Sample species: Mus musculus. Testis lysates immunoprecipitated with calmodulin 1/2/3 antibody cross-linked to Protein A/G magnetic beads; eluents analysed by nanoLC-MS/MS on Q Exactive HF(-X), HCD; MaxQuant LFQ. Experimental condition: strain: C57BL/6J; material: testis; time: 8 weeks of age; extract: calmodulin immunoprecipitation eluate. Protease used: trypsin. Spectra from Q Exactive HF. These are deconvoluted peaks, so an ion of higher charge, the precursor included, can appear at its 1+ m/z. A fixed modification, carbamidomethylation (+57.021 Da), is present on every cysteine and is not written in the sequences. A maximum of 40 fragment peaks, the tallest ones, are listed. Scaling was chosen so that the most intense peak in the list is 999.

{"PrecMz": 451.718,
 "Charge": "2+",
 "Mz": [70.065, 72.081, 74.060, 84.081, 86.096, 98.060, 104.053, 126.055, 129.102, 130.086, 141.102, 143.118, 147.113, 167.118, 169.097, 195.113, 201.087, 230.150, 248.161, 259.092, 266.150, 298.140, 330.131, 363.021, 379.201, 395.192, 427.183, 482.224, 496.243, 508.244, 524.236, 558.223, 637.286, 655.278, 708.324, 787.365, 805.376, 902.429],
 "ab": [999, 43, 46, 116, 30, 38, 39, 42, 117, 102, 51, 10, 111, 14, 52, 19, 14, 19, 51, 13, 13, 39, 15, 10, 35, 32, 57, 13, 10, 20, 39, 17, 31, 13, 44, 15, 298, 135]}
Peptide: PPAEEMTK - high, 99%
PTMs: none | Theoretical neutral mass: 901.4215 Da | Backbone bonds with an ion: 7 of 7 | Measured neutral mass: 901.421 Da | Cleavage: one end was not made by the enzyme | Residues whose order the peaks leave open: none
Identified fragments: imm. P = 70.065; y7 = 805.376; precursor = 902.429; y1-H2O = 129.102; imm. K-NH3 = 84.081; y1 = 147.113; y1-NH3 = 130.086; int(PAEE) = 427.183; int(PA) = 169.097; int(PA-CO) = 141.102; y2 = 248.161; imm. T = 74.060; y6 = 708.324; int(PAE) = 298.140; imm. M = 104.053; b5 = 524.236; y3 = 379.201; b4 = 395.192; y5 = 637.286; y4 = 508.244; b2 = 195.113; y2-H2O = 230.150; int(PAEEM) = 558.223; int(AEE) = 330.131; y7-H2O = 787.365; a2 = 167.118; int(AE) = 201.087; int(EE) = 259.092; b6 = 655.278; b3 = 266.150; a5 = 496.243